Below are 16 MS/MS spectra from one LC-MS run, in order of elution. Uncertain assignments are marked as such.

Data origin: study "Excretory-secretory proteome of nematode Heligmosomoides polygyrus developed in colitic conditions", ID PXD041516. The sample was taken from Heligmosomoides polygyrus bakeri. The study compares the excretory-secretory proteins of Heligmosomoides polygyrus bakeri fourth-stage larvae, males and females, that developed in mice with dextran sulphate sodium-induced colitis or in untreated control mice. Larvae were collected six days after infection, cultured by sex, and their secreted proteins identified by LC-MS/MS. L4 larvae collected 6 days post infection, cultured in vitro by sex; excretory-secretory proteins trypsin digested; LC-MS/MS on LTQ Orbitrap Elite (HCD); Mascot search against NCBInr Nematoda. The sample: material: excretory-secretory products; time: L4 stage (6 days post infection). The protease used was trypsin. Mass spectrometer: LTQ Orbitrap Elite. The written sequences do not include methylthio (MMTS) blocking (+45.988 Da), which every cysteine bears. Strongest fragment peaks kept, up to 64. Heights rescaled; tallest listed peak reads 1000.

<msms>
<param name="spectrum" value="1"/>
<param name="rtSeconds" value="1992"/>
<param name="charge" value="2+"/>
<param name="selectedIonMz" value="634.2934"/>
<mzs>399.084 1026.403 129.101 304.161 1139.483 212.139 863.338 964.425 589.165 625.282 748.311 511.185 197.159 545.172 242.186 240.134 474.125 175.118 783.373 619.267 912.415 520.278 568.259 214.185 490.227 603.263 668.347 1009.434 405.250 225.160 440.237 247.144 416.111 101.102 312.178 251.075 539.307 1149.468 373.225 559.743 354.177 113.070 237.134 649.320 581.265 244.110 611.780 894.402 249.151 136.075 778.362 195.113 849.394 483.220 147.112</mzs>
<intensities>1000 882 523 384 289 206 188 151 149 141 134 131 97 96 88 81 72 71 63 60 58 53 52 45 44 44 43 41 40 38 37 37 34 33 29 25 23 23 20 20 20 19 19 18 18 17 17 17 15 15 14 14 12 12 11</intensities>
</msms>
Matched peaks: 175.12 y1 +R, 304.16 y2 +E, 490.23 y4 +AD, 619.27 y5 +E, 748.31 y6 +E, 863.34 y7 +D, 1026.40 y8 +Y, 1139.48 y9 +I, 242.19 b2 +KI, 405.25 b3 +Y, 520.28 b4 +D, 649.32 b5 +E, 778.36 b6 +E, 849.39 b7 +A, 964.43 b8 +D, 225.16 b2-NH3, 625.28 precursor-H2O++, 136.08 immonium Y
Top candidate: KIYDEEADER
P(correct): 0.99
Modified residues: none
Calculated mass: 1266.5728 Da
Explained intensity: 45%
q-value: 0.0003
From protein: Apyrase-3 (apy-3, G4WZX9)
Observed mass: 1266.572 Da

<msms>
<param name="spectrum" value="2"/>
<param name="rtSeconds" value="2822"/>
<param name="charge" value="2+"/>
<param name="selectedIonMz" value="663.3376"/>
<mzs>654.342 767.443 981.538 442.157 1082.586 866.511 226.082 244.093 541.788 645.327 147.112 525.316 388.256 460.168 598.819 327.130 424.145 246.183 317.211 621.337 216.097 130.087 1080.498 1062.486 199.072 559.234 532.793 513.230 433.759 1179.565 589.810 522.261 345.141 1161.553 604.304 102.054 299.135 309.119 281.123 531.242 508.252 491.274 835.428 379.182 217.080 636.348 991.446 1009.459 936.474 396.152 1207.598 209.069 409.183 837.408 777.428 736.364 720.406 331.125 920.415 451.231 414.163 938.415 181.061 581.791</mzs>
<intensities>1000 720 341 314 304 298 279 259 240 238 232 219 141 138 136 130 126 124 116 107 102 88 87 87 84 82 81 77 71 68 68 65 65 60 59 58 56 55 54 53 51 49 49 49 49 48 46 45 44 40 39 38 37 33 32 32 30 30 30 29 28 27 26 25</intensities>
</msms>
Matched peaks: 147.11 y1 +K, 246.18 y2 +V, 388.26 y4 +AA, 525.32 y5 +H, 767.44 y7 +IE, 866.51 y8 +V, 433.76 y8++, 981.54 y9 +D, 491.27 y9++, 1082.59 y10 +T, 598.82 y11++ +N, 244.09 b2 +EN, 345.14 b3 +T, 460.17 b4 +D, 559.23 b5 +V, 938.42 b8 +IEH, 1009.46 b9 +A, 1080.50 b10 +A, 1179.57 b11 +V, 130.09 y1-NH3, 636.35 y6-H2O, 532.79 y10-H2O++, 589.81 y11-H2O++, 226.08 b2-H2O, 327.13 b3-H2O, 442.16 b4-H2O, 920.42 b8-H2O, 991.45 b9-H2O, 1062.49 b10-H2O, 1161.55 b11-H2O, 102.05 a1, 216.10 a2, 531.24 a5, 331.13 internal NTD, 409.18 internal EHAA, 451.23 internal IEHA
Top candidate: ENTDVIEHAAVK
P(correct): 0.99
Modified residues: none
Calculated mass: 1324.6623 Da
Explained intensity: 63%
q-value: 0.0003
From protein: Cystatin domain-containing protein (HPBE_LOCUS10395, A0A183FRE4)
Observed mass: 1324.661 Da

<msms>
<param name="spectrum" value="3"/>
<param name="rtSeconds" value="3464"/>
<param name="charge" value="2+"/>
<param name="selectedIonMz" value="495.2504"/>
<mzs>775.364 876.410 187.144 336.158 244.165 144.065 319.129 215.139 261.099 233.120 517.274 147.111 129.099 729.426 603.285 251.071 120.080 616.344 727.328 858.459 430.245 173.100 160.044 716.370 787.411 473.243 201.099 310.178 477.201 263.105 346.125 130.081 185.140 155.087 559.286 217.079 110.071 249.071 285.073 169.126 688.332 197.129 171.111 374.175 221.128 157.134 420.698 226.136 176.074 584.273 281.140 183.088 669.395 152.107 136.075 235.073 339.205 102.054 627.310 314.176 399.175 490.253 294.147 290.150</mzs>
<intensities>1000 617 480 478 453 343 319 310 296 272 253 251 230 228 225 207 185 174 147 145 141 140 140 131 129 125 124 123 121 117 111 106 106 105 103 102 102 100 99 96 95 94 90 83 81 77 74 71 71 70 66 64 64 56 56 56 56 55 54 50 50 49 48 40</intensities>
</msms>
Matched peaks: 147.11 y1 +K, 244.17 y2 +P, 430.25 y3 +W, 559.29 y4 +E, 688.33 y5 +E, 775.36 y6 +S, 876.41 y7 +T, 215.14 b2 +LT, 336.16 y5-NH3++, 197.13 b2-H2O, 187.14 a2, 346.13 internal SEE, 102.05 immonium E
Top candidate: LTSEEWPK
P(correct): 0.99
Modified residues: none
Calculated mass: 988.4866 Da
Explained intensity: 40%
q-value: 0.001
From protein: glutathione transferase (HPBE_LOCUS10559, A0A183FRS1)
Observed mass: 988.486 Da

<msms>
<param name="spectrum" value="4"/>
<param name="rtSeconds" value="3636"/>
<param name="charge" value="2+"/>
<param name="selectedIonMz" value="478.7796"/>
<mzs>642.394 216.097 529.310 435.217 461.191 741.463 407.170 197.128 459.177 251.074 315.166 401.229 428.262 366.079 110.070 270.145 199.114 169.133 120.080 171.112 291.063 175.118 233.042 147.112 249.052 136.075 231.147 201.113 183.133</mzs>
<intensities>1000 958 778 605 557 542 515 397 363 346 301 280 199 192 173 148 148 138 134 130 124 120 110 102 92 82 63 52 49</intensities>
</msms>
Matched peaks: 175.12 y1 +R, 428.26 y4 +VGP, 529.31 y5 +T, 642.39 y6 +L, 741.46 y7 +V, 216.10 b2 +TN, 315.17 b3 +V
Top candidate: TNVLTVGPR
P(correct): 0.90
Modified residues: none
Calculated mass: 955.5451 Da
Explained intensity: 45%
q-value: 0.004
From protein: Catalase (HPBE_LOCUS21153, A0A3P8CQM1)
Observed mass: 955.545 Da

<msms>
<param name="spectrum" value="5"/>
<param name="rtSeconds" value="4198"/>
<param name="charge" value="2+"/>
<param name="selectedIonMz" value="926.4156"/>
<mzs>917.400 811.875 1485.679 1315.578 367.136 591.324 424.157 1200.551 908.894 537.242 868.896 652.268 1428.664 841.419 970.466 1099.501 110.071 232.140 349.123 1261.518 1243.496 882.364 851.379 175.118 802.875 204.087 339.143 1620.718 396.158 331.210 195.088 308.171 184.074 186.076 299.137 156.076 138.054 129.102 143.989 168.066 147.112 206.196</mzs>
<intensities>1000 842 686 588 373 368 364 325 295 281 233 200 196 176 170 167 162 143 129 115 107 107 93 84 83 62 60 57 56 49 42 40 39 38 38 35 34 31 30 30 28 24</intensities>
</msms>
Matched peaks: 175.12 y1 +R, 232.14 y2 +G, 331.21 y3 +V, 591.32 y5 +PY, 841.42 y7 +SY, 970.47 y8 +E, 1099.50 y9 +E, 1200.55 y10 +T, 1315.58 y11 +D, 1428.66 y12 +I, 1485.68 y13 +G, 811.88 y14++ +H, 868.90 y15++ +N, 367.14 b3 +DNH, 424.16 b4 +G, 537.24 b5 +I, 652.27 b6 +D, 882.36 b8 +TE, 802.88 y14-H2O++, 349.12 b3-H2O, 339.14 a3, 917.40 precursor-H2O++, 195.09 internal HG, 308.17 internal HGI, 110.07 immonium H
Top candidate: DNHGIDTEESYPYVGR
P(correct): 0.90
Modified residues: none
Calculated mass: 1850.8071 Da
Explained intensity: 86%
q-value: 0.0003
From protein: Cathepsin L-like (HPBE_LOCUS21889, A0A183GH66)
Observed mass: 1850.817 Da

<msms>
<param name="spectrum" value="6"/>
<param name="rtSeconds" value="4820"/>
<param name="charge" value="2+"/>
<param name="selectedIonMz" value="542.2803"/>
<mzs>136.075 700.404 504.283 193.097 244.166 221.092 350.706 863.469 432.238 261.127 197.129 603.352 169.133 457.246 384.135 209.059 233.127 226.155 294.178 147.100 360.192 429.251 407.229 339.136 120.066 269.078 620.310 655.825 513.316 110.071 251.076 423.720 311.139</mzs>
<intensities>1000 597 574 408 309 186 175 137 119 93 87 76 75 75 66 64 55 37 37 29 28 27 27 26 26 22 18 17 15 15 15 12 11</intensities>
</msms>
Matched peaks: 244.17 y2 +PK, 407.23 y3 +Y, 504.28 y4 +P, 603.35 y5 +V, 700.40 y6 +P, 350.71 y6++, 863.47 y7 +Y, 432.24 y7++, 221.09 b2 +GY, 226.16 y2-H2O, 423.72 y7-NH3++, 193.10 a2, 169.13 internal PV-CO, 197.13 internal PV, 360.19 internal YPV, 457.25 internal YPVP, 136.08 immonium Y
Top candidate: GYYPVPYPK
P(correct): 0.99
Modified residues: none
Calculated mass: 1082.5437 Da
Explained intensity: 88%
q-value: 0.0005
From protein: Sushi domain-containing protein (HPBE_LOCUS1025, A0A183F4D2)
Observed mass: 1082.546 Da

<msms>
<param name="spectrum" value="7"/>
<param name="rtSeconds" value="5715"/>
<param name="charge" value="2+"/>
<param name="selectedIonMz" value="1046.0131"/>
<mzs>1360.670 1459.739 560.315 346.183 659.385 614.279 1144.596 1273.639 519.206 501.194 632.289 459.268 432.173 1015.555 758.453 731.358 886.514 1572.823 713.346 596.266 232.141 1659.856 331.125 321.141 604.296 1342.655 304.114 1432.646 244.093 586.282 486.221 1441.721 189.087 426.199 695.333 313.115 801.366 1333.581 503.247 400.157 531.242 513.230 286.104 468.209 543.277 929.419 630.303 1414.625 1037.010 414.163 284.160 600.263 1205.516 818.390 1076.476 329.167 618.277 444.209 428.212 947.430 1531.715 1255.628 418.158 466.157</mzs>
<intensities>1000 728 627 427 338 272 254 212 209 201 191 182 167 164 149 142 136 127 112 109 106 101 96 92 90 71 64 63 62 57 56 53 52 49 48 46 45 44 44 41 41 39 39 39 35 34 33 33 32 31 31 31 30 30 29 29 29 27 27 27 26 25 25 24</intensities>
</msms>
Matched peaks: 232.14 y2 +GR, 346.18 y3 +N, 459.27 y4 +I, 560.32 y5 +T, 659.39 y6 +V, 758.45 y7 +V, 886.51 y8 +Q, 1015.56 y9 +E, 1144.60 y10 +E, 1273.64 y11 +E, 1360.67 y12 +S, 1459.74 y13 +V, 1572.82 y14 +I, 1659.86 y15 +S, 189.09 b2 +TS, 304.11 b3 +D, 432.17 b4 +Q, 519.21 b5 +S, 632.29 b6 +I, 731.36 b7 +V, 818.39 b8 +S, 947.43 b9 +E, 1076.48 b10 +E, 1205.52 b11 +E, 1333.58 b12 +Q, 1432.65 b13 +V, 1531.72 b14 +V, 1255.63 y11-H2O, 1342.66 y12-H2O, 1441.72 y13-H2O, 286.10 b3-H2O, 414.16 b4-H2O, 501.19 b5-H2O, 614.28 b6-H2O, 713.35 b7-H2O, 801.37 b8-NH3, 929.42 b9-H2O, 1414.63 b13-H2O, 604.30 a6, 1037.01 precursor-H2O++, 244.09 internal DQ, 313.12 internal SDQ-H2O, 331.13 internal SDQ, 418.16 internal SDQS, 444.21 internal DQSI, 486.22 internal EEQV
Top candidate: TSDQSIVSEEEQVVTINGR
P(correct): 0.99
Modified residues: none
Calculated mass: 2090.0128 Da
Explained intensity: 90%
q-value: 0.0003
From protein: Secreted protein (HPBE_LOCUS25638, A0A183GSH0)
Observed mass: 2090.012 Da

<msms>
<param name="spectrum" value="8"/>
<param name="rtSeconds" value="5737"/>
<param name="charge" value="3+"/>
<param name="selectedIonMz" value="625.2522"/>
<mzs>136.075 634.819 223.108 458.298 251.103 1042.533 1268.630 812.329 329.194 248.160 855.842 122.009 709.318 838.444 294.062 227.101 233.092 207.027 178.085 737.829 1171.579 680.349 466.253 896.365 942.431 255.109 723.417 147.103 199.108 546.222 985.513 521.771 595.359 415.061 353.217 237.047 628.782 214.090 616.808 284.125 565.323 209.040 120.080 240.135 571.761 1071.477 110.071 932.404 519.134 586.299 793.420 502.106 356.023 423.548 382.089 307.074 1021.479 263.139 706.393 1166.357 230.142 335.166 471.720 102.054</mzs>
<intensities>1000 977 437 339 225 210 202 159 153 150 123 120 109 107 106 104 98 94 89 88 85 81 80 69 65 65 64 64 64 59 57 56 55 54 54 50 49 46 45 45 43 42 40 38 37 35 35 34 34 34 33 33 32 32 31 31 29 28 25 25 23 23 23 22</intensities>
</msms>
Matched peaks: 248.16 y2 +TK, 458.30 y4 +PI, 595.36 y5 +H, 723.42 y6 +Q, 838.44 y7 +D, 985.51 y8 +F, 1042.53 y9 +G, 521.77 y9++, 1171.58 y10 +E, 1268.63 y11 +P, 634.82 y11++, 709.32 y12++ +C, 737.83 y13++ +G, 812.33 y14++ +C, 855.84 y15++ +S, 251.10 b2 +YS, 706.39 y6-NH3, 233.09 b2-H2O, 382.09 b3-H2O, 223.11 a2, 199.11 internal PE-CO, 207.03 internal CG, 227.10 internal PE, 284.13 internal PEG, 356.02 internal CGC, 546.22 internal PEGFD, 102.05 immonium E, 110.07 immonium H, 120.08 immonium F, 136.08 immonium Y
Top candidate: YSCGCPEGFDQHPITK
P(correct): 0.99
Modified residues: only the fixed ones
Calculated mass: 1872.7303 Da
Explained intensity: 74%
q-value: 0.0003
Observed mass: 1872.735 Da

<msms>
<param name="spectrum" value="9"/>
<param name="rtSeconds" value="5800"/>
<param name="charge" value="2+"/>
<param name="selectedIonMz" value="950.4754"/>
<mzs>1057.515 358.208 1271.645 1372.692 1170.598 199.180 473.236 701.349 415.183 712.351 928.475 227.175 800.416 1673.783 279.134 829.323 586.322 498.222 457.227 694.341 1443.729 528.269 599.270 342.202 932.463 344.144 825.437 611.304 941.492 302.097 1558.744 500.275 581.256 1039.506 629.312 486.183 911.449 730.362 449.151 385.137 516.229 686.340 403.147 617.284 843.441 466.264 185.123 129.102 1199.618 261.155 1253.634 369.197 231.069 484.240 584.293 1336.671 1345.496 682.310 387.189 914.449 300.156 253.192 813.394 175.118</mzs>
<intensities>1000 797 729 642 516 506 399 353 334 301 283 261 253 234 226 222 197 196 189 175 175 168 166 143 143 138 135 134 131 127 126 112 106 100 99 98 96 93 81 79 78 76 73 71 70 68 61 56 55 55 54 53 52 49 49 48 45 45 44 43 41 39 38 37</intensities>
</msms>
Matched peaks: 261.16 y2 +NK, 358.21 y3 +P, 473.24 y4 +D, 586.32 y5 +I, 701.35 y6 +D, 800.42 y7 +V, 928.48 y8 +Q, 1057.52 y9 +E, 1170.60 y10 +I, 1271.65 y11 +T, 1372.69 y12 +T, 1443.73 y13 +A, 1558.74 y14 +D, 1673.78 y15 +D, 227.18 b2 +IL, 342.20 b3 +D, 457.23 b4 +D, 528.27 b5 +A, 629.31 b6 +T, 730.36 b7 +T, 843.44 b8 +I, 1199.62 b11 +EQV, 129.10 y1-H2O, 911.45 y8-NH3, 1039.51 y9-H2O, 1253.63 y11-H2O, 611.30 b6-H2O, 712.35 b7-H2O, 825.44 b8-H2O, 199.18 a2, 302.10 internal DDA, 344.14 internal LDD, 403.15 internal DDAT, 415.18 internal LDDA
Top candidate: ILDDATTIEQVDIDPNK
P(correct): 0.90
Modified residues: none
Calculated mass: 1898.9473 Da
Explained intensity: 77%
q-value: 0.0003
Observed mass: 1898.936 Da

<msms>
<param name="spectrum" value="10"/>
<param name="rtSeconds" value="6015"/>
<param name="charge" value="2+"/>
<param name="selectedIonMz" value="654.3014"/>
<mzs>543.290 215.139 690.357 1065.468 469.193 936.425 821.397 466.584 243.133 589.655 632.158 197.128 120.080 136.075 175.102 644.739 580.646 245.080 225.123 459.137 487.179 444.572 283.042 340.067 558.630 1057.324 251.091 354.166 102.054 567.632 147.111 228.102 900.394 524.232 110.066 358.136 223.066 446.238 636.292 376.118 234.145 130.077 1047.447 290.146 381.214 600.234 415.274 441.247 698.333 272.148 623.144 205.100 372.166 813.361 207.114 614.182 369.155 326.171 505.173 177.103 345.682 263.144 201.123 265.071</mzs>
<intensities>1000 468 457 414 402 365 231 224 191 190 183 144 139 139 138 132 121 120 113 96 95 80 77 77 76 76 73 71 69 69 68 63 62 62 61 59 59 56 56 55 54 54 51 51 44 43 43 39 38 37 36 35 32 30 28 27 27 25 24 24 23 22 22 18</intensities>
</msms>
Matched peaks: 290.15 y2 +DR, 446.24 y4 +GV, 543.29 y5 +P, 272.15 y5++, 690.36 y6 +F, 345.68 y6++, 821.40 y7 +M, 936.43 y8 +D, 1065.47 y9 +E, 243.13 b2 +EL, 263.14 y5-H2O++, 1047.45 y9-H2O, 524.23 y9-H2O++, 225.12 b2-H2O, 354.17 b3-H2O, 469.19 b4-H2O, 600.23 b5-H2O, 102.05 a1, 215.14 a2, 376.12 internal EDM, 120.08 immonium F
Top candidate: ELEDMFPGVDR
P(correct): 0.98
Modified residues: none
Calculated mass: 1306.5864 Da
Explained intensity: 58%
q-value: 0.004
From protein: CUE domain-containing protein (A0A183GNY6)
Observed mass: 1306.588 Da

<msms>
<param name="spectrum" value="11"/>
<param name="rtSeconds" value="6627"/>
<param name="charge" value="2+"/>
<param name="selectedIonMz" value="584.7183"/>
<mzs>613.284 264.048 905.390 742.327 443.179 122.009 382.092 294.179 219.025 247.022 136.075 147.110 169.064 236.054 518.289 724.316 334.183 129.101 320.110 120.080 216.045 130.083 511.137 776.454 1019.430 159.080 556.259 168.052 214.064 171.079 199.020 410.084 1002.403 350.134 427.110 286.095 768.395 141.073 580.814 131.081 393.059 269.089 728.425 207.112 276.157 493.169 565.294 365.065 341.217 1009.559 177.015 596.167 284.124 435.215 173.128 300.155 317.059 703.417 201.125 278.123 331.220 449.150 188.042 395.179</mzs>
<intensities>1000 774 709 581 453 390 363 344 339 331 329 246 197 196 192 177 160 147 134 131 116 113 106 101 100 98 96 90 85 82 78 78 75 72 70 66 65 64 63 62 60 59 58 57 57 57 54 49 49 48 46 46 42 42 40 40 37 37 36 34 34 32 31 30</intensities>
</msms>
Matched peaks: 294.18 y2 +FK, 443.18 y3 +C, 556.26 y4 +L, 613.28 y5 +G, 742.33 y6 +E, 905.39 y7 +Y, 1019.43 y8 +N, 264.05 b2 +CN, 427.11 b3 +Y, 129.10 y1-H2O, 724.32 y6-H2O, 1002.40 y8-NH3, 247.02 b2-NH3, 410.08 b3-NH3, 122.01 a1, 236.05 a2, 300.16 internal EGL, 320.11 internal GLC, 350.13 internal YEG, 449.15 internal EGLC, 120.08 immonium F, 136.08 immonium Y
Top candidate: CNYEGLCFK
P(correct): 0.99
Modified residues: only the fixed ones
Calculated mass: 1167.4221 Da
Explained intensity: 63%
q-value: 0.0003
From protein: Transthyretin-like family protein (HPBE_LOCUS12857, A0A183FWM6)
Observed mass: 1167.422 Da

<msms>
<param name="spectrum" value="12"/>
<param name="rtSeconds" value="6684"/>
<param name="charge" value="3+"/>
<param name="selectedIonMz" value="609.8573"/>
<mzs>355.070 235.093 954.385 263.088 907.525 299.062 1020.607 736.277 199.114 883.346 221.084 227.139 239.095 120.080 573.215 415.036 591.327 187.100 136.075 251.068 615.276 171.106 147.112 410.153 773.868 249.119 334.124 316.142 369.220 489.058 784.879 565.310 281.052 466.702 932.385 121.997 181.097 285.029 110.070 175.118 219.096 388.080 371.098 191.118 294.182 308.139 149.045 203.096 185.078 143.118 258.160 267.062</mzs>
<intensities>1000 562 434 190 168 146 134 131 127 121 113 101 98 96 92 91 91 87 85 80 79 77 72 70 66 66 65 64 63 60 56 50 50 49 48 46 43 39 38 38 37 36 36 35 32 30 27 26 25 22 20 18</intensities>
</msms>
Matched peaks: no ion series assigned
Top candidate: unknown
Observed mass: 1826.550 Da

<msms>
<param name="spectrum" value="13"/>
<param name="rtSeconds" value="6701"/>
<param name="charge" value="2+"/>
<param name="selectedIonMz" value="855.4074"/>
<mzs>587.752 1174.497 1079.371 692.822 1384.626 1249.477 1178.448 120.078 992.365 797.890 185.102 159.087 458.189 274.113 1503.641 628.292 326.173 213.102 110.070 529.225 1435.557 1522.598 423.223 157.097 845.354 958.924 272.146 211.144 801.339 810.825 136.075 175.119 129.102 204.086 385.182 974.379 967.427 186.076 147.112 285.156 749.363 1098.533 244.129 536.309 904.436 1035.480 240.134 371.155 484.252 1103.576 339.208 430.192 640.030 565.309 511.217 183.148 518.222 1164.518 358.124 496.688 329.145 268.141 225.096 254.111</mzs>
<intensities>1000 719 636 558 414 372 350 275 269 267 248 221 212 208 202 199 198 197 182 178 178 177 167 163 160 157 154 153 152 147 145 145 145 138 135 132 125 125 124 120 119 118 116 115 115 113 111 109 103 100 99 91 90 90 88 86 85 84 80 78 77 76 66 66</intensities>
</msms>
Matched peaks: no ion series assigned
Top candidate: no confident match
Observed mass: 1708.800 Da

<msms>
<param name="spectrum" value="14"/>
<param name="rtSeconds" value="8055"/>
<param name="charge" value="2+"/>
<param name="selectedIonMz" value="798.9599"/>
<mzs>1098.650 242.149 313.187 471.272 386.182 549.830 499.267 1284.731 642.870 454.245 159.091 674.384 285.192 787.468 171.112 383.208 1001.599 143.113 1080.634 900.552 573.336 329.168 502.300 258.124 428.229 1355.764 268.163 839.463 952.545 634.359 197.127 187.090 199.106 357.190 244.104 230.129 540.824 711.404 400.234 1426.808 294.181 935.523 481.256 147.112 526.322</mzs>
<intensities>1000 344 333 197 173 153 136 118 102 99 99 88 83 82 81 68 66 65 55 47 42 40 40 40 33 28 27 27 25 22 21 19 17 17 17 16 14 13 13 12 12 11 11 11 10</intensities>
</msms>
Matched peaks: 147.11 y1 +K, 502.30 y4 +NQL, 573.34 y5 +A, 674.38 y6 +T, 787.47 y7 +L, 900.55 y8 +L, 1001.60 y9 +T, 1098.65 y10 +P, 549.83 y10++, 1284.73 y11 +W, 642.87 y11++, 1355.76 y12 +A, 1426.81 y13 +A, 171.11 b2 +GI, 242.15 b3 +A, 313.19 b4 +A, 499.27 b5 +W, 1080.63 y10-H2O, 540.82 y10-H2O++, 634.36 y11-NH3++, 481.26 b5-H2O, 285.19 a4, 471.27 a5, 199.11 internal PT, 230.13 internal AW-CO, 258.12 internal AW, 526.32 internal PTLLT, 159.09 immonium W
Top candidate: GIAAWPTLLTANQLK
P(correct): 0.99
Modified residues: none
Calculated mass: 1595.9035 Da
Explained intensity: 83%
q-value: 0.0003
From protein: SCP domain-containing protein (HPBE_LOCUS4590, A0A3P8APZ8)
Observed mass: 1595.905 Da

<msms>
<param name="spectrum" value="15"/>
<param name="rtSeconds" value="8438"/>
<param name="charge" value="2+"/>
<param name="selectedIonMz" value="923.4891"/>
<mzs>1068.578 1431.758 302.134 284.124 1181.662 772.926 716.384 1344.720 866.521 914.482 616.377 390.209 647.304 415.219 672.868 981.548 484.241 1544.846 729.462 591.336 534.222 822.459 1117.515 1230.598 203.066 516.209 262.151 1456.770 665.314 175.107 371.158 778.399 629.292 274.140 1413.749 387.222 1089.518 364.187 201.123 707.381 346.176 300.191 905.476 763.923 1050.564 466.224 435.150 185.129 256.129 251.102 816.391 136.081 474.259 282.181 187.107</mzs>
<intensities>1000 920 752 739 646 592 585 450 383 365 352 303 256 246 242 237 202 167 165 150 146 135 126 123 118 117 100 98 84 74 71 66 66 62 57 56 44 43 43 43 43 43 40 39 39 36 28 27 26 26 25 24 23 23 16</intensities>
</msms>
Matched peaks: 262.15 y2 +SR, 390.21 y3 +Q, 616.38 y5 +LI, 729.46 y6 +I, 866.52 y7 +H, 981.55 y8 +D, 1068.58 y9 +S, 1181.66 y10 +I, 591.34 y10++, 1344.72 y11 +Y, 672.87 y11++, 1431.76 y12 +S, 716.38 y12++, 1544.85 y13 +I, 772.93 y13++, 822.46 y14++ +V, 203.07 b2 +DS, 302.13 b3 +V, 415.22 b4 +I, 665.31 b6 +SY, 778.40 b7 +I, 1117.52 b10 +SDH, 1230.60 b11 +I, 1456.77 b13 +LI, 1050.56 y9-H2O, 1413.75 y12-H2O, 707.38 y12-H2O++, 763.92 y13-H2O++, 284.12 b3-H2O, 484.24 b5-H2O, 647.30 b6-H2O, 274.14 a3, 387.22 a4, 1089.52 a10, 914.48 precursor-H2O++, 187.11 internal SV, 201.12 internal IS, 251.10 internal SY, 282.18 internal SVI-H2O, 300.19 internal SVI, 346.18 internal ISY-H2O, 364.19 internal ISY
Top candidate: DSVISYISDHILIQSR
P(correct): 0.99
Modified residues: none
Calculated mass: 1844.9632 Da
Explained intensity: 94%
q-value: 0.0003
From protein: Secreted protein (HPBE_LOCUS15233, A0A3P7ZP34)
Observed mass: 1844.964 Da

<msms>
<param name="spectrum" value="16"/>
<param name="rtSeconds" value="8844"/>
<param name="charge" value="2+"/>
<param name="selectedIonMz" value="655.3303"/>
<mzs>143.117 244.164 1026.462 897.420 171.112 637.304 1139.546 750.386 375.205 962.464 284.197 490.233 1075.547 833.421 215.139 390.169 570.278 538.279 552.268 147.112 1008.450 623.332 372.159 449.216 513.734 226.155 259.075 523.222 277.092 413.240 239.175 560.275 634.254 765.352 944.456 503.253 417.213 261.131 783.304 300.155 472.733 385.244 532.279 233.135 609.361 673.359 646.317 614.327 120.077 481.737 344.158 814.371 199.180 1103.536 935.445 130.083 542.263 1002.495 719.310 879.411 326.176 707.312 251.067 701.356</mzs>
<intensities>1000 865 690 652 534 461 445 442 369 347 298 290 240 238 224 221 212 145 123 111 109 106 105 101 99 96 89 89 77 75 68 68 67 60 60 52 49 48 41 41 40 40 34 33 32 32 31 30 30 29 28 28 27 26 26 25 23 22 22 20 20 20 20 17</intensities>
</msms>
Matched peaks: 147.11 y1 +K, 244.16 y2 +P, 375.21 y3 +M, 490.23 y4 +D, 637.30 y5 +F, 750.39 y6 +L, 897.42 y7 +M(+15.99), 449.22 y7++, 1026.46 y8 +E, 513.73 y8++, 1139.55 y9 +L, 570.28 y9++, 171.11 b2 +GI, 284.20 b3 +L, 413.24 b4 +E, 560.28 b5 +M(+15.99), 673.36 b6 +L, 935.45 b8 +FD, 226.16 y2-H2O, 833.42 y7-CH4SO, 879.41 y7-H2O, 417.21 y7-CH4SO++, 962.46 y8-CH4SO, 1008.45 y8-H2O, 481.74 y8-CH4SO++, 1075.55 y9-CH4SO, 538.28 y9-CH4SO++, 542.26 b5-H2O, 609.36 b6-CH4SO, 1002.50 b9-CH4SO, 143.12 a2, 385.24 a4, 532.28 a5, 623.33 precursor-CH4SO++, 372.16 internal LEM(+15.99)-H2O, 390.17 internal LEM(+15.99), 503.25 internal ILEM(+15.99), 523.22 internal M(+15.99)LFD
Top candidate: GILEM(+15.99)LFDMPK
P(correct): 0.80
Next best: GLLEM(+15.99)LFDMPK, probability 0.20
Mass alone cannot separate the I and L versions.
Observed mass: 1308.646 Da